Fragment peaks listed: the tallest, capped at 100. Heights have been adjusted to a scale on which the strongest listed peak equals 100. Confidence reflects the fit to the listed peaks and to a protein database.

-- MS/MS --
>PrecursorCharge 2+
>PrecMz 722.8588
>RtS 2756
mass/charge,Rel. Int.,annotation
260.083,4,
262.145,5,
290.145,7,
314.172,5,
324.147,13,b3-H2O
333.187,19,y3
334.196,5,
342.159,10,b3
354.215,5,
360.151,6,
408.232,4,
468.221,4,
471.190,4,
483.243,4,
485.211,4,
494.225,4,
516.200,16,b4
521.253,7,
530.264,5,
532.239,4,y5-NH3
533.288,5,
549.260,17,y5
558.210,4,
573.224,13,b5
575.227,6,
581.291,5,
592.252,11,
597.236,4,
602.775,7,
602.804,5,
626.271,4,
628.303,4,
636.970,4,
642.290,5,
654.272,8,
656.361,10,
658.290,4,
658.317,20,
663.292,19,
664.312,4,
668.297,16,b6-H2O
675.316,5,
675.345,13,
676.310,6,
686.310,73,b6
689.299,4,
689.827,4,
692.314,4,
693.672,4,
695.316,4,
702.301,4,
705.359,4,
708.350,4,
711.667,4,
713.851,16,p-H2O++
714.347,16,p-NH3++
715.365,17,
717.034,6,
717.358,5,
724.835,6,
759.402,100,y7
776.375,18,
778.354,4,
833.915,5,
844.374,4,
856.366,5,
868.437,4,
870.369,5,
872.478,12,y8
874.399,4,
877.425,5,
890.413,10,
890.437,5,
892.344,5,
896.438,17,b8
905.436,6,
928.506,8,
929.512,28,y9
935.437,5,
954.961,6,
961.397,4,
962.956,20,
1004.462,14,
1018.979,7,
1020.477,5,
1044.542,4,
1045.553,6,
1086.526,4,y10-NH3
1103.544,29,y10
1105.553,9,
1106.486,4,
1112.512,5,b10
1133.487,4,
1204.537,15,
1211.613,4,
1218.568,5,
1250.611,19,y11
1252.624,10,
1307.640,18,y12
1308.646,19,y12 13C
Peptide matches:
#1 HGFC(+71.04)GIPITDTGR, 99%
PTMs: propionamide on C4
Formula: C62H97N19O19S
Mass error: +7.0 ppm
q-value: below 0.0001
Protein match: Inosine-5'-monophosphate dehydrogenase 2 (IMPDH2, P12268)
Position in protein: 137-149

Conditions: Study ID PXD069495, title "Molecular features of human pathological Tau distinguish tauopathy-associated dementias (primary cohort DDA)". The biological material was derived from Homo sapiens. Cleaved with trypsin. What were the spectra measured on? timsTOF Pro.